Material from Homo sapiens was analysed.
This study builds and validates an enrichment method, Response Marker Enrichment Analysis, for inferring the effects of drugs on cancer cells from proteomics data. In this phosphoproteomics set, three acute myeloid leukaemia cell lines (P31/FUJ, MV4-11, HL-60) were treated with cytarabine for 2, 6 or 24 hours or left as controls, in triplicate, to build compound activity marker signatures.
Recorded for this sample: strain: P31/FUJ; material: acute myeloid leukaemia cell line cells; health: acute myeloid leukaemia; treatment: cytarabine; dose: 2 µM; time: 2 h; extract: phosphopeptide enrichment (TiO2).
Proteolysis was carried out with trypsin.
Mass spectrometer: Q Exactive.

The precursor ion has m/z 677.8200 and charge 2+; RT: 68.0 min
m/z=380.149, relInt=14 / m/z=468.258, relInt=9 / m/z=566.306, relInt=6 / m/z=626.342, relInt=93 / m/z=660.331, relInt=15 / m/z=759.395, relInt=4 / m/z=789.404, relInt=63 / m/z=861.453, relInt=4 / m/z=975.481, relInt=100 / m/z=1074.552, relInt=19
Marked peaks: y5 = 626.342; y6 +Y = 789.404; y7 +W = 975.481; y8 +V = 1074.552; b4-H3PO4 = 468.258
Interpretation: S[Phospho]IVWYPPWAR, 90%
Modifications: phosphorylation on S1; Chemical formula: C64H88N15O16P; Theoretical neutral mass: 1353.6271 Da; Mass error: -1.2 ppm; Matched intensity: 87%; Species: Homo sapiens; Observed mass: 1353.625 Da